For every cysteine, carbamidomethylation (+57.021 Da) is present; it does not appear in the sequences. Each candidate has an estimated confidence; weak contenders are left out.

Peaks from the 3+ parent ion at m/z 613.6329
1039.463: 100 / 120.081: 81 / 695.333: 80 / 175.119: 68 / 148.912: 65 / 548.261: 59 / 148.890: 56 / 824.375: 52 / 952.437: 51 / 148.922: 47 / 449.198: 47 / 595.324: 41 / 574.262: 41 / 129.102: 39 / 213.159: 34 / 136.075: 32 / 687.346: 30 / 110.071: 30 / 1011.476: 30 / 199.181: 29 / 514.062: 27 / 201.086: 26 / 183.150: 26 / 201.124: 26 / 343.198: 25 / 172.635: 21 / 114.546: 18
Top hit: LCVNSLISGAEFVNCR (near certain, 98%)
Mods: only the fixed ones
Precursor error: -2.5 ppm
Bond coverage: 9 of 15
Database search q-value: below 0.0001
Order taken from the database: L1-S5, G9-A10, N14-C15
Peak assignments: y9 = 1039.463, immonium F = 120.081, y5 = 695.333, y1 = 175.119, y4 = 548.261, y6 = 824.375, y8 = 952.437, y3 = 449.198, b5 = 574.262, b6 = 687.346, internal AE = 201.086, internal SL = 201.124

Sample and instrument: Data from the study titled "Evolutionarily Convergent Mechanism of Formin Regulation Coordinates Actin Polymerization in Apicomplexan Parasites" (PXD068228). In terms of species, the sample is from Toxoplasma gondii ME49. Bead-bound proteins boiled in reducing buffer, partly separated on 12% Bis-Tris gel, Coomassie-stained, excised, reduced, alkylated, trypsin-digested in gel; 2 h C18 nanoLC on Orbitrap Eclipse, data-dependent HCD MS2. Digestion: trypsin. MS instrument: Orbitrap Eclipse.